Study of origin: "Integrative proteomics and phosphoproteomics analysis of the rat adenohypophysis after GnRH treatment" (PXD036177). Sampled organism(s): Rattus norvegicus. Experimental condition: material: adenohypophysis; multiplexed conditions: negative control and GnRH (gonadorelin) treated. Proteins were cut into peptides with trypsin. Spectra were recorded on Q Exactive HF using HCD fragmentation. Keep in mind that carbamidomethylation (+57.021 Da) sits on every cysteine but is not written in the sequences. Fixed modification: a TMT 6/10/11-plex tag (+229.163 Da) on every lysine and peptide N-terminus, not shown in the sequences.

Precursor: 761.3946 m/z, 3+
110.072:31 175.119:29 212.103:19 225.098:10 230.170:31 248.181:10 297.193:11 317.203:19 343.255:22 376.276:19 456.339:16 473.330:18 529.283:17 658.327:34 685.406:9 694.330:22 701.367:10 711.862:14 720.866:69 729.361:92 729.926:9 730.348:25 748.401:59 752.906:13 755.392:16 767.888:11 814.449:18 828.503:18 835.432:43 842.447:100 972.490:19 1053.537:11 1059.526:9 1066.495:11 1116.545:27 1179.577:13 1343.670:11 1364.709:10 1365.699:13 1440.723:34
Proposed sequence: SPDEALPGGLGSHSPYALER [0.99]
Mods: only the fixed ones; Theoretical neutral mass: 2281.1542 Da; Intensity explained: 75%; Backbone bonds with an ion: 13 of 19; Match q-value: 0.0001; Protein match: Proline-rich coiled-coil 2B (Prrc2b, D3ZZ51); Residues: 1490-1509; Organism: Rattus norvegicus; Residues whose order the peaks leave open: P2-D3, P15-E19
Explained peaks:
110.072  H immonium
175.119  y1
212.103  int. PGG
225.098  int. SH
230.170  intact tag
317.203  b1
529.283  b3
658.327  b4
701.367  a5
711.862  y14-H2O++
720.866  y14++
729.361  b5
748.401  y6
755.392  precursor-H2O+++
767.888  b14++
814.449  a6
835.432  y7
842.447  b6
972.490  y8
1053.537  b9
1059.526  y9
1116.545  y10
1343.670  y13
1440.723  y14